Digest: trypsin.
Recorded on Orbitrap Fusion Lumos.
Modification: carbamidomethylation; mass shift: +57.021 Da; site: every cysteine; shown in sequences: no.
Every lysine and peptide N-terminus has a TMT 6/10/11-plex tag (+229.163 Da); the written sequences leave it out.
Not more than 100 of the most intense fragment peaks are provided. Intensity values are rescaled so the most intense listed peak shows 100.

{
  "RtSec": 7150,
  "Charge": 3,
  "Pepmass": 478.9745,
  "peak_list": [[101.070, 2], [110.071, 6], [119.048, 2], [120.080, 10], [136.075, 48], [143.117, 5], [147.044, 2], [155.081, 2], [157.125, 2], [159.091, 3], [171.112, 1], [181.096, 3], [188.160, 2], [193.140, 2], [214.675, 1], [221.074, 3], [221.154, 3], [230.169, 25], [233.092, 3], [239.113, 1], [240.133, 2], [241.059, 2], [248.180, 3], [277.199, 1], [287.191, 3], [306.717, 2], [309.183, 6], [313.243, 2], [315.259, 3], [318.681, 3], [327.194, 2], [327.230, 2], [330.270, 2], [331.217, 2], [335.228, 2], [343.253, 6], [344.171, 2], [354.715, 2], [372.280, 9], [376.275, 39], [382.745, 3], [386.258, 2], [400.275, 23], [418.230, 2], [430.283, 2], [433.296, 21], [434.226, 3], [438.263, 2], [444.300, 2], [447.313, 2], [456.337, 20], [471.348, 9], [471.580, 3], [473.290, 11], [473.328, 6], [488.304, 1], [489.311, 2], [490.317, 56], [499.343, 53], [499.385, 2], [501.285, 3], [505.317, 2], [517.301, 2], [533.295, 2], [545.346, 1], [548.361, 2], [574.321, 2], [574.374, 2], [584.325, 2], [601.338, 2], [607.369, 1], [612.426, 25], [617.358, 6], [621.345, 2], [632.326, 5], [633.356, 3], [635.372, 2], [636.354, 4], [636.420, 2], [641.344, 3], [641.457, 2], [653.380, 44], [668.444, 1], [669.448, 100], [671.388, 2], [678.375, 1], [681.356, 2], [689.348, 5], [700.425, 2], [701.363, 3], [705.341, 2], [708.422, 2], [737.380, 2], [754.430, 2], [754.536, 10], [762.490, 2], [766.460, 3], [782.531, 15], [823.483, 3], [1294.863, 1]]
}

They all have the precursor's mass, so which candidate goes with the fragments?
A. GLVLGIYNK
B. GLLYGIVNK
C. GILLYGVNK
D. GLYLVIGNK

GLVLGIYNK, option A. Matching the b and y ions to the spectrum gives 12 for A, 4 for B, 4 for C and 4 for D.

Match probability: 99%
Fragment matches:
376.28: y1 +K
490.32: y2 +N
653.38: y3 +Y
327.19: y3²⁺
766.46: y4 +I
823.48: y5 +G
287.19: b1 +G
400.28: b2 +L
499.34: b3 +V
612.43: b4 +L
669.45: b5 +G
782.53: b6 +I
635.37: y3-H2O
636.35: y3-NH3
318.68: y3-NH3²⁺
372.28: a2
471.35: a3
641.46: a5
754.54: a6
143.12: LG-CO internal
171.11: LG internal
136.08: imm(Y)
230.17: tag ion